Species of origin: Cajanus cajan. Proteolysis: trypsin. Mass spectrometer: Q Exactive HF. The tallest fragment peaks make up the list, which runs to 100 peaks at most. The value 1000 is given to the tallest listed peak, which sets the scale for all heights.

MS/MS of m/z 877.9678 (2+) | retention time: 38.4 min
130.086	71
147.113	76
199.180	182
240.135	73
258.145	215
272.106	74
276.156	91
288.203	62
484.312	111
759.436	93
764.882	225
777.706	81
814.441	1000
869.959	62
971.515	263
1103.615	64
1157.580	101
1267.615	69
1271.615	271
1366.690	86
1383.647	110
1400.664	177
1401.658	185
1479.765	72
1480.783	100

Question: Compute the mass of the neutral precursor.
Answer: 1753.921 Da = 2 × (m/z − 1.00728).

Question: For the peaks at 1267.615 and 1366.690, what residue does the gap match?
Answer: Gap 99.075: valine (V), residue mass 99.068.

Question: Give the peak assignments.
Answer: 147.113 (y(1)+) | 276.156 (y(2)+) | 759.436 (y(6)+) | 971.515 (y(8)+) | 1157.580 (y(10)+) | 1271.615 (y(11)+) | 1400.664 (y(12)+) | 764.882 (y(13)++) | 484.312 (b(4)+) | 1267.615 (b(11)+) | 1366.690 (b(12)+) | 1479.765 (b(13)+) | 130.086 (y(1)-NH3+) | 258.145 (y(2)-H2O+) | 1383.647 (y(12)-NH3+) | 199.180 (a(2)+) | 1401.658 (y(12)+ M+1)

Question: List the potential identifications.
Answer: LLKENGEPDRDVIEK
Probability: 0.99

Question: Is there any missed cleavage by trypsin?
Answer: Missed cleavage count: 2; located after K3 and R10.

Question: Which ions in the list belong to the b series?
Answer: b4, b11, b12 and b13.

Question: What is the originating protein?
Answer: Vacuolar cation/proton exchanger 4 (KK1_026833, A0A151S9E7), residues 200 to 214.

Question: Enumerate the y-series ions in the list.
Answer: y1, y2, y6, y8, y10, y11, y12 and y13.